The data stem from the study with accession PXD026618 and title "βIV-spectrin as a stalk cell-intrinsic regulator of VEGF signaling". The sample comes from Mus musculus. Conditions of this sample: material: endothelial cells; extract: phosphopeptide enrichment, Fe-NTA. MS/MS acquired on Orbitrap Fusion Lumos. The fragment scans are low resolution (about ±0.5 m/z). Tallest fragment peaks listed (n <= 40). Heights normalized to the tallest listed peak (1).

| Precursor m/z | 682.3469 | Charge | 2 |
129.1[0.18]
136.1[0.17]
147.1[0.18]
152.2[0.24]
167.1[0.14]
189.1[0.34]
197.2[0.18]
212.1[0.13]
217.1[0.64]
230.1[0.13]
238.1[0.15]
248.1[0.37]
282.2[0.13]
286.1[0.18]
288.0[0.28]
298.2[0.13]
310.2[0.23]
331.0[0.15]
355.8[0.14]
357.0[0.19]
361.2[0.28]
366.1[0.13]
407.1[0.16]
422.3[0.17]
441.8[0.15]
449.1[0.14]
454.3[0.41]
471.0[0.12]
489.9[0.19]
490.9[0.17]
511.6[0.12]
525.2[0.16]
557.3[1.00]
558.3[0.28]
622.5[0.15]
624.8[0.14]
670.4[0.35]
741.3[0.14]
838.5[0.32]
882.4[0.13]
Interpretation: SEAAS(+79.97)PALPVITK
P(correct): 99%
Mods: phosphorylation on S5 | Formula: C57H99N14O22P | Explained intensity: 59% | Backbone bonds with an ion: 9 of 12 | Source protein: Forkhead box protein C2 (Foxc2, Q61850) | Observed mass: 1362.679 Da | Order taken from the database: S1-E2, A4-S5, P9-V10
Ions assigned: 147.1 [y1], 248.1 [y2], 361.2 [y3], 557.3 [y5], 670.4 [y6], 741.3 [y7], 838.5 [y8], 217.1 [b2], 288.0 [b3], 129.1 [y1-H2O], 454.3 [y9-H3PO4^2], 489.9 [y10-H3PO4^2], 525.2 [b6-H3PO4], 189.1 [a2], 331.0 [a4], 558.3 [y5 13C]